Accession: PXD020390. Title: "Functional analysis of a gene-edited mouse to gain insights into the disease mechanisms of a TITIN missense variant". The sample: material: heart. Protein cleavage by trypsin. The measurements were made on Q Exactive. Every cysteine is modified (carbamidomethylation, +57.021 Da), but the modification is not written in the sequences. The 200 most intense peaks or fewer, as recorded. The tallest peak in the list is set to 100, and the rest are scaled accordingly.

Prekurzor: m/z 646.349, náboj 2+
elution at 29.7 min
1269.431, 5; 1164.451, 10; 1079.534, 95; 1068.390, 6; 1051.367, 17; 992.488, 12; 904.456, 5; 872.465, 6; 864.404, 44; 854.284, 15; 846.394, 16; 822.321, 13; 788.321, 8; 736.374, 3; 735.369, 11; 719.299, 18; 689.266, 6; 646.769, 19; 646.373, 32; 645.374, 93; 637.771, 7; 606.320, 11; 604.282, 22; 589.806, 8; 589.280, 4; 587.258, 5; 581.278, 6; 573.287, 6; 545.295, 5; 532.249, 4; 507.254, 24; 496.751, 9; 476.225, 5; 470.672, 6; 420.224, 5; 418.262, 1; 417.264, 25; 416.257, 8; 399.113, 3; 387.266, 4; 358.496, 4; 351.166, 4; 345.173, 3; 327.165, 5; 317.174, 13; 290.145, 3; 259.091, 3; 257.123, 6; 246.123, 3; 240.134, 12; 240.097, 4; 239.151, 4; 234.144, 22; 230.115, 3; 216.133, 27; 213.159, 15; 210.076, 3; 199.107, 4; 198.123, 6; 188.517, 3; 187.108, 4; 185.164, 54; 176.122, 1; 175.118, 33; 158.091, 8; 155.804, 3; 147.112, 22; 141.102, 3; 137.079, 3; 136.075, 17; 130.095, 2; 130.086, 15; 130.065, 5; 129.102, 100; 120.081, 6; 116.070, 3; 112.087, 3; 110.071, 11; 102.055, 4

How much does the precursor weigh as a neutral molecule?
Neutral mass: 1290.683 Da; formula: (m/z − 1.00728) × 2.

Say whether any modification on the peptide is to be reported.
Nope.

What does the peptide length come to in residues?
It contains 11 residues.

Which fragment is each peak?
y1 = 147.112, y2 = 234.144, y3 = 420.224, y4 = 507.254, y5 = 606.320, y6 = 735.369, y7 = 864.404, y8 = 992.488, y8 2+ = 496.751, y9 = 1079.534, y10 2+ = 589.806, b2 = 213.159, b8 = 872.465, b10 2+ = 573.287, y1-H2O = 129.102, y1-NH3 = 130.086, y2-H2O = 216.133, y7-H2O = 846.394, a2 = 185.164, int(VS) = 187.108, int(EE) = 259.091, int(SKE-H2O) = 327.165, int(SKE) = 345.173, Imm-E = 102.055, y6 isotope = 736.374

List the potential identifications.
LVSKEEVSWSK, 0.99

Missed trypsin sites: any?
It contains 1, located after K4.

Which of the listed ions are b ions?
b2, b8 and b10.